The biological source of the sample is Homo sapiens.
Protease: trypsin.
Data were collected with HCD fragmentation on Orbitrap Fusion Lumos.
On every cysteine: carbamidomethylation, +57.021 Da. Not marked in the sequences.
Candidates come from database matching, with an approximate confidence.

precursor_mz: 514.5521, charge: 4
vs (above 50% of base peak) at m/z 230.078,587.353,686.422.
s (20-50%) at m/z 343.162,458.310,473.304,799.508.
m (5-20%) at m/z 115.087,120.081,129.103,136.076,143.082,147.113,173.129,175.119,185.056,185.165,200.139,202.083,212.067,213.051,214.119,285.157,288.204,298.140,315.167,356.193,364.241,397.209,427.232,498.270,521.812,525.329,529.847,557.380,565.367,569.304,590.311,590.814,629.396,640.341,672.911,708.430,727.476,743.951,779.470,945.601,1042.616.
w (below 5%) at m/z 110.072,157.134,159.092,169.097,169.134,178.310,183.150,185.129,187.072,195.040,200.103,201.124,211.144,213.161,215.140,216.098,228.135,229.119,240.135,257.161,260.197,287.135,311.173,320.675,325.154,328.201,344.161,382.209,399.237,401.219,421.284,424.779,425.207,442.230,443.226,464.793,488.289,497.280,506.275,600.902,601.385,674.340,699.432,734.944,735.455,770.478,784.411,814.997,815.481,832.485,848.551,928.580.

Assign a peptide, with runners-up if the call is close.
AAAAAAAAAASGAAIPPLIPPRR
Estimated confidence: confident

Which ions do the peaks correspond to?
mz,ion
473.30,y8 2+
629.40,y12 2+
672.91,y13 2+
498.27,b7
175.12,y1
214.12,b3
143.08,b2
569.30,b8
945.60,y8
708.43,y14 2+
427.23,b6
285.16,b4
115.09,a2
356.19,b5
565.37,y10 2+
529.85,y9 2+
525.33,y4
640.34,b9
743.95,y15 2+
779.47,y16 2+
424.78,y7 2+
287.14,internal-AASG
257.16,a4
848.55,y7
216.10,internal-ASG
328.20,a5
464.79,y8-NH3 2+
200.10,internal-GAA
699.43,y14-H2O 2+
421.28,internal-IPPL
734.94,y15-H2O 2+
928.58,y8-NH3
399.24,a6

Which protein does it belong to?
Insulin receptor substrate 4 (IRS4, O14654), residues 124 to 146.

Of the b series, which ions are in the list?
b2, b3, b4, b5, b6, b7, b8 and b9.